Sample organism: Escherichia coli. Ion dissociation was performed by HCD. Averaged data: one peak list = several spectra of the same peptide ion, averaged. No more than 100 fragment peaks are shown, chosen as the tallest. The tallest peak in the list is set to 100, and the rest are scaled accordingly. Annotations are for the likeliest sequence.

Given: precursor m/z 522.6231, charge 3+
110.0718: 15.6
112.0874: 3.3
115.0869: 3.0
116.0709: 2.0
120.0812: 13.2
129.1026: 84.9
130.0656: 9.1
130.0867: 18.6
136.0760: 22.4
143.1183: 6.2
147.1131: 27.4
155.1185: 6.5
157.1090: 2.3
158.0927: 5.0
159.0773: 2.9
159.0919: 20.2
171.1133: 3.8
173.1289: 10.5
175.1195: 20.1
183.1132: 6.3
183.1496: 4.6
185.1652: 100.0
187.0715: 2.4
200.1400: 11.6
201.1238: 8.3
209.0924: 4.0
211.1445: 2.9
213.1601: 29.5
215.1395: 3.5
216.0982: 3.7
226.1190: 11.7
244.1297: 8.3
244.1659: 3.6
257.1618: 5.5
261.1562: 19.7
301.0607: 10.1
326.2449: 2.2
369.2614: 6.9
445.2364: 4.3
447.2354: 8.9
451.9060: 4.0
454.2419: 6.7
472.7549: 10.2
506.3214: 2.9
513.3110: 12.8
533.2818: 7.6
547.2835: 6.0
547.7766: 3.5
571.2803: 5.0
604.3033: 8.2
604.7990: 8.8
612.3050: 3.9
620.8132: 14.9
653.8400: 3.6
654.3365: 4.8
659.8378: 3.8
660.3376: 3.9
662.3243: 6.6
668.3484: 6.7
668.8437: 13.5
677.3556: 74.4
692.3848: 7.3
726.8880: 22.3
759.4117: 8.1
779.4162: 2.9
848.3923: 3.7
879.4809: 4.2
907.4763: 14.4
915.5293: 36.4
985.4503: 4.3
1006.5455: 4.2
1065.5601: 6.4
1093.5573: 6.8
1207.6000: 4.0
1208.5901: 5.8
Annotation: [(147.1131, "y(1)"), (261.1562, "y(2)"), (447.2354, "y(3)"), (662.3243, "y(5)"), (848.3923, "y(7)"), (985.4503, "y(8)"), (571.2803, "y(9)++"), (620.8132, "y(10)++"), (677.3556, "y(11)++"), (451.9060, "y(11)+++"), (726.8880, "y(12)++"), (213.1601, "b(2)"), (326.2449, "b(3)"), (129.1026, "y(1)-H2O"), (130.0867, "y(1)-NH3"), (244.1297, "y(2)-NH3"), (612.3050, "y(10)-NH3++"), (668.3484, "y(11)-H2O++"), (668.8437, "y(11)-NH3++"), (185.1652, "a(2)"), (159.0773, "GE-CO internal"), (187.0715, "GE internal"), (216.0982, "SQ internal"), (369.2614, "LVR internal"), (506.3214, "LVRH internal"), (110.0718, "immonium H"), (112.0874, "immonium R-NH3"), (159.0919, "immonium W")]
Ranking: {"LVLVRHGESQWNK": 0.99}
Mods: none
Formula: C70H112N22O19
Theoretical neutral mass: 1564.8474 Da
Intensity explained: 59%
From protein: 2,3-bisphosphoglycerate-dependent phosphoglycerate mutase (gpmA, P62707)
Location: 6-18